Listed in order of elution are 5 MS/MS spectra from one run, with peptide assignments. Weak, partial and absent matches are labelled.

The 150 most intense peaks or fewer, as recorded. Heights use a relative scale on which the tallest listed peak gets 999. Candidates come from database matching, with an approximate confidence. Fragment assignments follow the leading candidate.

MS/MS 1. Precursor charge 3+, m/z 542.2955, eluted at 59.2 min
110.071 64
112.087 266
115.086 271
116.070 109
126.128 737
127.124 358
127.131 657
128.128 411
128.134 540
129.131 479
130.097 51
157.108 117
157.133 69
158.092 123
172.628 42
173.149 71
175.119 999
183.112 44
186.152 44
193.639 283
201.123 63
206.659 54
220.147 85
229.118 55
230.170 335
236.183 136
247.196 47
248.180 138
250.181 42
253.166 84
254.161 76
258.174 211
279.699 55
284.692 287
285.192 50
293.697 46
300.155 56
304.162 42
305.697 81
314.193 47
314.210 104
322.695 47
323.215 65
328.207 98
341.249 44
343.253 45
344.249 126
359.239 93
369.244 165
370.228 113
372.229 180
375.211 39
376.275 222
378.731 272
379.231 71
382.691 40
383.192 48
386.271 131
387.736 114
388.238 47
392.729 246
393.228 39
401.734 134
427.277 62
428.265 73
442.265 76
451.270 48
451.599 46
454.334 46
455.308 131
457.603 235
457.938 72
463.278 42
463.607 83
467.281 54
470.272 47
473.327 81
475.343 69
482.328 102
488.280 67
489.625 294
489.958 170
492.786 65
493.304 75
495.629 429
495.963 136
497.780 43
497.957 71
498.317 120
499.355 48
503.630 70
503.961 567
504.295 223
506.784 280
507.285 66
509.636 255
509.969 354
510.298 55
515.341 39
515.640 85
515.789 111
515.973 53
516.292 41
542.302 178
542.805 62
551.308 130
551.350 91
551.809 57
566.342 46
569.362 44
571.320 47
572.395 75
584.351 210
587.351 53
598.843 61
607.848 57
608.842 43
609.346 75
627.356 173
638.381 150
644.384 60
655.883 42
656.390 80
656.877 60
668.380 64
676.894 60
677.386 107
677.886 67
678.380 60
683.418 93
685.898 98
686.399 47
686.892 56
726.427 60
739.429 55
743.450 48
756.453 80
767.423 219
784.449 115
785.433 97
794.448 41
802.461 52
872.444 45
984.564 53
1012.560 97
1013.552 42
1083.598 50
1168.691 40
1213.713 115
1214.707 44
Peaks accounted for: 175.119 is y(1) +R; 515.341 is y(4) +ALR; 258.174 is y(4)++; 644.384 is y(5) +E; 322.695 is y(5)++; 743.450 is y(6) +V; 372.229 is y(6)++; 386.271 is b(1) +(tmt)-R; 193.639 is b(1)++; 499.355 is b(2) +L; 250.181 is b(2)++; 157.108 is y(1)-H2O; 158.092 is y(1)-NH3; 314.193 is y(2)-NH3; 427.277 is y(3)-NH3; 498.317 is y(4)-NH3; 627.356 is y(5)-NH3; 726.427 is y(6)-NH3; 571.320 is y(10)-H3PO4++; 482.328 is b(2)-NH3; 284.692 is b(3)-H3PO4++; 328.207 is b(4)-H3PO4++; 784.449 is b(5)-H3PO4; 392.729 is b(5)-H3PO4++; 442.265 is b(6)-H3PO4++; 1012.560 is b(7)-H3PO4; 506.784 is b(7)-H3PO4++; 1083.598 is b(8)-H3PO4; 598.843 is b(9)-H3PO4++; 676.894 is b(10)-H3PO4++; 509.636 is p-H3PO4+++; 300.155 is VEA internal; 470.272 is EALR internal; 112.087 is imm(R-NH3); 230.170 is whole tag; 126.128 is reporter; 127.124 is reporter; 127.131 is reporter; 128.128 is reporter; 128.134 is reporter; 129.131 is reporter; 285.192 is b(3)-H3PO4++ 13C; 393.228 is b(5)-H3PO4++ 13C; 507.285 is b(7)-H3PO4++ 13C; 509.969 is p-H3PO4+++ 13C; 510.298 is p-H3PO4+++ 13C2
Putative peptide: (tmt)-RLS(ph)SEVEALRR
Probability: 90%
Runners-up: (tmt)-RLSS(ph)EVEALRR (confidence 10%)
These differ only in where the modification sits.
Molecular formula: C62[13C]4H119N21[15N]O23P | From protein: Desmoplakin (DSP, P15924)

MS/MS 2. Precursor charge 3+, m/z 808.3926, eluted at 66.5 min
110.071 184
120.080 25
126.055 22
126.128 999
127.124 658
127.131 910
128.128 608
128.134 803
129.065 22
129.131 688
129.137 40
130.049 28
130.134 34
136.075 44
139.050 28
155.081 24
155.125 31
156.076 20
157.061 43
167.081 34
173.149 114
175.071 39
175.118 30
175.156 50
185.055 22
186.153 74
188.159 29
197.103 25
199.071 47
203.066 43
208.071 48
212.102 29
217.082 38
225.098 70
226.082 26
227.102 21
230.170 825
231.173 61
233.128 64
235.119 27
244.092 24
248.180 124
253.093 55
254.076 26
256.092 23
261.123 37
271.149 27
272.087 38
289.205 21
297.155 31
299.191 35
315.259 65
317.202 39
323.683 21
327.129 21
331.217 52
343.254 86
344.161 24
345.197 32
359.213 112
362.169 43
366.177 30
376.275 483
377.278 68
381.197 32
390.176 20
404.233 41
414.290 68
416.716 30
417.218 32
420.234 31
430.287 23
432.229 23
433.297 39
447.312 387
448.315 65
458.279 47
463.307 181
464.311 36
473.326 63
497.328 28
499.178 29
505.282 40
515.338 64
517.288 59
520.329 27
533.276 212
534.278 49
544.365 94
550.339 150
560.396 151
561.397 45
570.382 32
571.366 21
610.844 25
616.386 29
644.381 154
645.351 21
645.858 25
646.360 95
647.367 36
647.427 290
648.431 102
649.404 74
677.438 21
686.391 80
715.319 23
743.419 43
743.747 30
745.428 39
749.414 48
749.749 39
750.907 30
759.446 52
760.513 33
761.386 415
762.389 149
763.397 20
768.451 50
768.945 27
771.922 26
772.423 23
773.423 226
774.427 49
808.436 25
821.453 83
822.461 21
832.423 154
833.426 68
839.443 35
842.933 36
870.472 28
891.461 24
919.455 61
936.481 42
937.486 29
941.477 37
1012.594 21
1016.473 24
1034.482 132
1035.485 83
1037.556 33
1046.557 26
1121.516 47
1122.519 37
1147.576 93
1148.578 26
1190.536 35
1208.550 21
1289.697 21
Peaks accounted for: 376.275 is y(1) +K(tmt); 447.312 is y(2) +A; 560.396 is y(3) +L; 647.427 is y(4) +S; 760.513 is y(5) +L; 317.202 is b(1) +(tmt)-S; 404.233 is b(2) +S; 533.276 is b(3) +E; 646.360 is b(4) +L; 761.386 is b(5) +D; 832.423 is b(6) +A; 919.455 is b(7) +S; 1034.482 is b(8) +D; 1121.516 is b(9) +S; 1208.550 is b(10) +S; 430.287 is y(2)-NH3; 1016.473 is b(8)-H2O; 1190.536 is b(10)-H2O; 289.205 is a(1); 505.282 is a(3); 891.461 is a(7); 230.170 is whole tag; 126.128 is reporter; 127.124 is reporter; 127.131 is reporter; 128.128 is reporter; 128.134 is reporter; 129.131 is reporter; 129.137 is reporter; 130.134 is reporter; 231.173 is whole tag 13C; 377.278 is y(1) 13C; 448.315 is y(2) 13C; 534.278 is b(3) 13C; 561.397 is y(3) 13C; 647.367 is b(4) 13C; 648.431 is y(4) 13C; 762.389 is b(5) 13C; 763.397 is b(5) 13C2; 833.426 is b(6) 13C; 1035.485 is b(8) 13C; 1122.519 is b(9) 13C
Putative peptide: (tmt)-SSELDASDSSSS(ph)SNLSLAK(tmt)
Probability: 30%
Runners-up: (tmt)-SSELDASDSS(ph)SSSNLSLAK(tmt) (confidence 25%); (tmt)-SSELDASDSSSSS(ph)NLSLAK(tmt) (confidence 20%); (tmt)-SSELDASDSSS(ph)SSNLSLAK(tmt) (confidence 15%)
These differ only in where the modification sits.
From protein: MAP/microtubule affinity-regulating kinase 3 (MARK3, P27448)

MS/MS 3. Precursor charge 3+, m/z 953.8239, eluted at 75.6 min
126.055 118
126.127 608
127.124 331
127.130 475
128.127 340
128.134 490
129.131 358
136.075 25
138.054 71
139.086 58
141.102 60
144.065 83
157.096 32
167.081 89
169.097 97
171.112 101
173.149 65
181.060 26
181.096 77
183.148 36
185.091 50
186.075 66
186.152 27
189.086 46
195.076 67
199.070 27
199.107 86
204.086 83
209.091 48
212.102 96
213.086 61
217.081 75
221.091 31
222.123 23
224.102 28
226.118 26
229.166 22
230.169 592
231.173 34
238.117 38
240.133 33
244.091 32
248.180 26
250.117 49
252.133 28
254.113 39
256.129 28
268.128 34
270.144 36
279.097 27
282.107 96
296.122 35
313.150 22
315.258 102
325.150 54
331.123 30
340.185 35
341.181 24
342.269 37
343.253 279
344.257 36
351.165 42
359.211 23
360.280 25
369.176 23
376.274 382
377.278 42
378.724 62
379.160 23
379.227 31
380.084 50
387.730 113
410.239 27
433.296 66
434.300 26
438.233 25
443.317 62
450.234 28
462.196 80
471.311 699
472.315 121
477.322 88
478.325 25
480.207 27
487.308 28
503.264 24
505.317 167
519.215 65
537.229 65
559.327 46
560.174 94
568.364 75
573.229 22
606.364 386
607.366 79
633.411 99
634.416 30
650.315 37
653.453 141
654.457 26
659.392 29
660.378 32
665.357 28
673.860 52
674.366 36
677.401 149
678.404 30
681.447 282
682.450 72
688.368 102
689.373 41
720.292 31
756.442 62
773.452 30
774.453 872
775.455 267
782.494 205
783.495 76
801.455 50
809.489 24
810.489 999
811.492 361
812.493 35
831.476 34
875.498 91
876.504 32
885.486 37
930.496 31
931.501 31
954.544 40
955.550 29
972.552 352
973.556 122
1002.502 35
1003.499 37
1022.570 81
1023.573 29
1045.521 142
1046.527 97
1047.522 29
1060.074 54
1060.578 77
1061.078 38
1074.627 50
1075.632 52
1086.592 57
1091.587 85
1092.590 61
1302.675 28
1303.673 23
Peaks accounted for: 376.274 is y(1) +K(tmt); 505.317 is y(2) +E; 606.364 is y(3) +T; 677.401 is y(4) +A; 774.453 is y(5) +P; 387.730 is y(5)++; 875.498 is y(6) +T; 972.552 is y(7) +P; 1086.592 is y(8) +N; 1302.675 is y(10) +SE; 343.253 is b(1) +(tmt)-I; 471.311 is b(2) +Q; 568.364 is b(3) +P; 681.447 is b(4) +L; 810.489 is b(5) +E; 1022.570 is b(7) +PD; 487.308 is y(2)-H2O; 659.392 is y(4)-H2O; 660.378 is y(4)-NH3; 756.442 is y(5)-H2O; 378.724 is y(5)-H2O++; 1091.587 is b(8)-H3PO4; 315.258 is a(1); 443.317 is a(2); 653.453 is a(4); 782.494 is a(5); 141.102 is PA-CO internal; 169.097 is PA internal; 171.112 is GL internal; 181.096 is PT-H2O internal; 185.091 is PD-CO internal; 189.086 is SE-CO internal; 199.070 is SE-H2O internal; 199.107 is PT internal; 212.102 is NP internal; 213.086 is PD internal; 217.081 is SE internal; 226.118 is QP internal; 238.117 is PTG-H2O internal; 244.091 is EN internal; 252.133 is TPA-H2O internal; 256.129 is PTG internal; 270.144 is TPA internal; 313.150 is NPT internal; 331.123 is SEN internal; 340.185 is PLE internal; 380.084 is PDS(ph) internal; 230.169 is whole tag; 126.127 is reporter; 127.124 is reporter; 127.130 is reporter; 128.127 is reporter; 128.134 is reporter; 129.131 is reporter; 231.173 is whole tag 13C; 344.257 is b(1) 13C; 377.278 is y(1) 13C; 379.227 is y(5)-H2O++ 13C; 472.315 is b(2) 13C; 607.366 is y(3) 13C; 654.457 is a(4) 13C; 678.404 is y(4) 13C; 682.450 is b(4) 13C; 775.455 is y(5) 13C; 783.495 is a(5) 13C; 811.492 is b(5) 13C; 812.493 is b(5) 13C2; 876.504 is y(6) 13C; 973.556 is y(7) 13C; 1023.573 is b(7) 13C; 1092.590 is b(8)-H3PO4 13C; 1303.673 is y(10) 13C
Putative peptide: (tmt)-IQPLEPDS(ph)PTGLSENPTPATEK(tmt)
Probability: 95%
Molecular formula: C116[13C]8H202N27[15N]2O45P | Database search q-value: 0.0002 | From protein: Zinc finger and BTB domain-containing protein 21 (ZBTB21, Q9ULJ3)

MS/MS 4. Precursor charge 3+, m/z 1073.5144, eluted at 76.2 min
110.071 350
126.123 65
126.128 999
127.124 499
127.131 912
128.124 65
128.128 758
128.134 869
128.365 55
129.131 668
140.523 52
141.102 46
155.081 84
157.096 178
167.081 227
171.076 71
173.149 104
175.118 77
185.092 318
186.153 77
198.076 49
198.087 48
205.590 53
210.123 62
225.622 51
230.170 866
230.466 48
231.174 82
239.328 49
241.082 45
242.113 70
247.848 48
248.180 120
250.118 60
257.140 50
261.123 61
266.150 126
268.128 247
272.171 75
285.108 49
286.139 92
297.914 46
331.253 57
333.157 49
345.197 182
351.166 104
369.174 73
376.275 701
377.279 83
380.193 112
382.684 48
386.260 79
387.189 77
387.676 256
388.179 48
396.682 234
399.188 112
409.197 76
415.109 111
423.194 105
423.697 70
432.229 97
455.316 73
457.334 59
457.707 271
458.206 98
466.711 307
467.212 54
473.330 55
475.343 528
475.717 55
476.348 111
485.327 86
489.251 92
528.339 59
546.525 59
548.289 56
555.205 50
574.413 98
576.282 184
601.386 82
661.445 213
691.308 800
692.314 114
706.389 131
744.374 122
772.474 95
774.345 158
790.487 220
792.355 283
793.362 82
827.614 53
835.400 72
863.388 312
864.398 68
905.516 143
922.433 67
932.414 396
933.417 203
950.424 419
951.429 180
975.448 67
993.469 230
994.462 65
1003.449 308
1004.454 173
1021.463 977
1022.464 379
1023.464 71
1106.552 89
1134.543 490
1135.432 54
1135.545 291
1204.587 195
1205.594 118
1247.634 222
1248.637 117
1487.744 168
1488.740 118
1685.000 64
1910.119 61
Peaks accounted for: 376.275 is y(1) +K(tmt); 475.343 is y(2) +V; 574.413 is y(3) +V; 661.445 is y(4) +S; 790.487 is y(5) +E; 905.516 is y(6) +D; 345.197 is b(1) +(tmt)-D; 432.229 is b(2) +S; 489.251 is b(3) +G; 576.282 is b(4) +S; 691.308 is b(5) +D; 792.355 is b(6) +T; 863.388 is b(7) +A; 950.424 is b(8) +S; 1021.463 is b(9) +A; 1134.543 is b(10) +I; 1247.634 is b(11) +I; 457.334 is y(2)-H2O; 772.474 is y(5)-H2O; 1204.587 is y(9)-H3PO4; 1487.744 is y(12)-H3PO4; 744.374 is y(12)-H3PO4++; 774.345 is b(6)-H2O; 932.414 is b(8)-H2O; 1003.449 is b(9)-H2O; 548.289 is a(4); 835.400 is a(7); 922.433 is a(8); 993.469 is a(9); 1106.552 is a(10); 157.096 is PS-CO internal; 167.081 is PS-H2O internal; 185.092 is PS internal; 268.128 is PST-H2O internal; 286.139 is PST internal; 387.189 is PSTT internal; 399.188 is PSVD internal; 230.170 is whole tag; 126.123 is reporter; 126.128 is reporter; 127.124 is reporter; 127.131 is reporter; 128.124 is reporter; 128.128 is reporter; 128.134 is reporter; 129.131 is reporter; 231.174 is whole tag 13C; 377.279 is y(1) 13C; 476.348 is y(2) 13C; 692.314 is b(5) 13C; 793.362 is b(6) 13C; 864.398 is b(7) 13C; 933.417 is b(8)-H2O 13C; 951.429 is b(8) 13C; 1004.454 is b(9)-H2O 13C; 1022.464 is b(9) 13C; 1023.464 is b(9) 13C2; 1135.545 is b(10) 13C; 1205.594 is y(9)-H3PO4 13C; 1248.637 is b(11) 13C; 1488.740 is y(12)-H3PO4 13C
Putative peptide: (tmt)-DSGSDTASAIIPSTTPSVDS(ph)DDESVVK(tmt)
Probability: 80%
Runners-up: (tmt)-DSGSDTASAIIPSTTPS(ph)VDSDDESVVK(tmt) (confidence 15%)
These differ only in where the modification sits.
From protein: Rab11 family-interacting protein 1 (RAB11FIP1, Q6WKZ4)

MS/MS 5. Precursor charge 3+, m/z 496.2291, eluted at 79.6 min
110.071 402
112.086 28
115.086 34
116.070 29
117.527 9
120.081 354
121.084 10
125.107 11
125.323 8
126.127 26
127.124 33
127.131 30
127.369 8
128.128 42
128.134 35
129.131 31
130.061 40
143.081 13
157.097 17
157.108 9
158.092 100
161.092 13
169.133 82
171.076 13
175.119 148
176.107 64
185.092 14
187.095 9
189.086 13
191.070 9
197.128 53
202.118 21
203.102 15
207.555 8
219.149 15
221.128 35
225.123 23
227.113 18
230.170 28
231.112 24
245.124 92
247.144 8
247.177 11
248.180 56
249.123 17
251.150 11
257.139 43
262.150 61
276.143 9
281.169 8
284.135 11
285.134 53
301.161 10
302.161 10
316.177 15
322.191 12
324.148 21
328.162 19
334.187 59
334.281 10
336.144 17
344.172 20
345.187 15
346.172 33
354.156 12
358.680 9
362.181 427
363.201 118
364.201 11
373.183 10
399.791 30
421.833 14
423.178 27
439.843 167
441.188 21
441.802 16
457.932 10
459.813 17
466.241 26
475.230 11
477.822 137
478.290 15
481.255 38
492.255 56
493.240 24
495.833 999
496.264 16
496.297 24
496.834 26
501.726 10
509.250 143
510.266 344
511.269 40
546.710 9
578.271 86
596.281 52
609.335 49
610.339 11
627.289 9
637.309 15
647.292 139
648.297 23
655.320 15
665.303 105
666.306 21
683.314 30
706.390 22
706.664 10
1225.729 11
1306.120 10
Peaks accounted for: 175.119 is y(1) +R; 262.150 is y(2) +S; 363.201 is y(3) +T; 510.266 is y(4) +F; 609.335 is y(5) +V; 706.390 is y(6) +P; 157.108 is y(1)-H2O; 158.092 is y(1)-NH3; 245.124 is y(2)-NH3; 345.187 is y(3)-H2O; 346.172 is y(3)-NH3; 492.255 is y(4)-H2O; 493.240 is y(4)-NH3; 225.123 is b(2)-H3PO4; 362.181 is b(3)-H3PO4; 509.250 is b(4)-H3PO4; 596.281 is b(5)-H3PO4; 683.314 is b(6)-H3PO4; 157.097 is SP-CO internal; 161.092 is TS-CO internal; 169.133 is PV-CO internal; 171.076 is TS-H2O internal; 185.092 is SP internal; 189.086 is TS internal; 197.128 is PV internal; 219.149 is VF-CO internal; 221.128 is FT-CO internal; 231.112 is FT-H2O internal; 247.144 is VF internal; 249.123 is FT internal; 251.150 is IH internal; 257.139 is HF-CO internal; 285.134 is HF internal; 110.071 is imm(H); 112.086 is imm(R-NH3); 120.081 is imm(F); 126.127 is reporter; 127.124 is reporter; 127.131 is reporter; 128.128 is reporter; 128.134 is reporter; 129.131 is reporter; 121.084 is imm(F) 13C; 364.201 is y(3) 13C; 511.269 is y(4) 13C; 610.339 is y(5) 13C
Putative peptide: (ac)-S(ph)IHFSSPVFTSR
Probability: 85%
Runners-up: (ac)-SIHFSS(ph)PVFTSR (confidence 10%); (ac)-SIHFS(ph)SPVFTSR (confidence 5%)
These differ only in where the modification sits.
Molecular formula: C64H96N17O22P | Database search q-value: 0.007 | From protein: Keratin, type II cytoskeletal 7 (KRT7, P08729)

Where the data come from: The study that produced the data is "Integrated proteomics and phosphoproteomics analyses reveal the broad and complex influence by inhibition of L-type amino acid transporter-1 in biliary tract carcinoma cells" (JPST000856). Sampled organism(s): Homo sapiens. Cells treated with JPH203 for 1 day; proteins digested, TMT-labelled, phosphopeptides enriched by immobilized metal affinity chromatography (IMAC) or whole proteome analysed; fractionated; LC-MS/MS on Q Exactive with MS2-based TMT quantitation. Sample details: strain: HuCCT1; material: biliary tract cancer cells; extract: IMAC phosphopeptide enrichment. Proteins were proteolysed with trypsin. The data come from Q Exactive.